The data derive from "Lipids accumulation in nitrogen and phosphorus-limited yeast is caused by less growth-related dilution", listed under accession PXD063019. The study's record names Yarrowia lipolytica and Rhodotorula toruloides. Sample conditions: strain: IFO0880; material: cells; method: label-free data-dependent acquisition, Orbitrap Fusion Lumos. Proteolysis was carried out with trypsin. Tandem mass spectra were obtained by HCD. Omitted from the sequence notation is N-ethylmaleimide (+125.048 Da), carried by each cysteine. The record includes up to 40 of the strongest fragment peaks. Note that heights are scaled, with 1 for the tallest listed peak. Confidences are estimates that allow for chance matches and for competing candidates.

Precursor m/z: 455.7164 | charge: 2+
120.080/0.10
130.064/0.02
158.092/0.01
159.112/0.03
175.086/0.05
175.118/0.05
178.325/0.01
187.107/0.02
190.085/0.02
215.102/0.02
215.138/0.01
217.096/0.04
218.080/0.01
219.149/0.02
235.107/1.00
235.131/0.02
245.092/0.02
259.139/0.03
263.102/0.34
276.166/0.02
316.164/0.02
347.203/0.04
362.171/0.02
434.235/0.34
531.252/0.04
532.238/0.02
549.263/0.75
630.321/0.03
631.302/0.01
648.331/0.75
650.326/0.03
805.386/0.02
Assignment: DFVDSATR (0.99)
Share of listed intensity explained: 92%
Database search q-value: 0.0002
Peak assignments: 120.080 is immonium F | 158.092 is y1-NH3 | 175.118 is y1 | 187.107 is int(VD-CO) | 215.102 is int(VD) | 235.107 is a2 | 245.092 is b2-H2O | 259.139 is y2-NH3 | 263.102 is b2 | 276.166 is y2 | 347.203 is y3 | 362.171 is b3 | 434.235 is y4 | 531.252 is y5-H2O | 532.238 is y5-NH3 | 549.263 is y5 | 630.321 is y6-H2O | 631.302 is y6-NH3 | 648.331 is y6